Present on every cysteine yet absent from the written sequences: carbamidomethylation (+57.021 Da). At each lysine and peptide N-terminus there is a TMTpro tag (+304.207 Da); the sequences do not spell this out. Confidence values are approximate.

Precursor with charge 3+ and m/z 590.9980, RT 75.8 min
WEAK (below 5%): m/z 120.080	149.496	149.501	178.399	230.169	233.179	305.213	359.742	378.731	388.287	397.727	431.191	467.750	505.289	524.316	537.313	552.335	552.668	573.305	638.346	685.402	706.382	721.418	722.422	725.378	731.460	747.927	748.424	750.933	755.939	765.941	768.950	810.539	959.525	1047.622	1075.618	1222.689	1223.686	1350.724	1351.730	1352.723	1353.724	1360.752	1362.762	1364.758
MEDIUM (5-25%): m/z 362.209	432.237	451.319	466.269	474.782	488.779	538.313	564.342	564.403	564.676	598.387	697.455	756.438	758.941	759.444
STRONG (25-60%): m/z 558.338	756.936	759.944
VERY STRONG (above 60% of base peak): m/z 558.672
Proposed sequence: FRDAS[Phospho]LVFK 99%
Modified residues: phosphorylation on S5
Precursor error: -0.3 ppm
Intensity explained: 50%
Order not shown by the fragments: F1-D3
Marked peaks: 558.672 (prec-H3PO4+++ iso1); 558.338 (prec-H3PO4+++); 451.319 (y_1); 598.387 (y_2); 432.237 (b_5-H3PO4++); 488.779 (b_6-H3PO4++); 362.209 (b_3++); 697.455 (y_3); 538.313 (b_7-H3PO4++); 810.539 (y_4); 305.213 (cleaved tag); 120.080 (imm. F); 1075.618 (b_7-H3PO4); 573.305 (y_7-H2O++); 1223.686 (b_8-H3PO4 iso1); 1222.689 (b_8-H3PO4); 959.525 (y_5-H2O); 397.727 (b_4++); 706.382 (b_3-NH3)

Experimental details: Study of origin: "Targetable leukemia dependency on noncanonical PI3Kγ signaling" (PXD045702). The sample was obtained from Homo sapiens. Experimental condition: extract: phosphopeptide enrichment (Fe-NTA). Cleaved with trypsin. Instrument: Orbitrap Fusion Lumos; fragmentation: HCD.